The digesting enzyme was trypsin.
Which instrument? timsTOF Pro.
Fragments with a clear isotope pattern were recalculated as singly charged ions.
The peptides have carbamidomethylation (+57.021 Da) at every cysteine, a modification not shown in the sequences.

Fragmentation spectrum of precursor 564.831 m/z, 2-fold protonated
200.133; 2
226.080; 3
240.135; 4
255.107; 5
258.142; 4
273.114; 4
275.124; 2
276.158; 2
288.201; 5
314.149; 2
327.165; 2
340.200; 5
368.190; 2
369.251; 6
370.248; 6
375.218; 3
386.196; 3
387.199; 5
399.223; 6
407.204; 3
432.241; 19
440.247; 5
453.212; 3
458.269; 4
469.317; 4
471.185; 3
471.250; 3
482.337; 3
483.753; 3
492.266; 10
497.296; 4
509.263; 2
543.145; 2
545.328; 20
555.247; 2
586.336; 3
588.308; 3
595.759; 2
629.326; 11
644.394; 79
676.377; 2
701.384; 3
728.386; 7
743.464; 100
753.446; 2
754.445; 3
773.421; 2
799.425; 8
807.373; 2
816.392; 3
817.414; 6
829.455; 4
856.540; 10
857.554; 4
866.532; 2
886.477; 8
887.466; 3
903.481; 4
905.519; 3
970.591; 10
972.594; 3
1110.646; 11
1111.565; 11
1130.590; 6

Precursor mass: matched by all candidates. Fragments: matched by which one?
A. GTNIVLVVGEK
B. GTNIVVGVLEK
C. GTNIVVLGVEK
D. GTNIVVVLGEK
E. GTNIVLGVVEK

Answer: C
Looking at matched b and y ions, we get 8 for A, 8 for B, 11 for C, 8 for D and 9 for E.

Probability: 0.99
Peak assignments: {"b3-18": 255.107, "y2-18": 258.142, "b3": 273.114, "y2": 276.158, "b4-18": 368.190, "y3": 375.218, "b4": 386.196, "internal LGVE": 399.223, "y4": 432.241, "y5": 545.328, "y6": 644.394, "y7": 743.464, "b8": 754.445, "y8": 856.540, "y9": 970.591}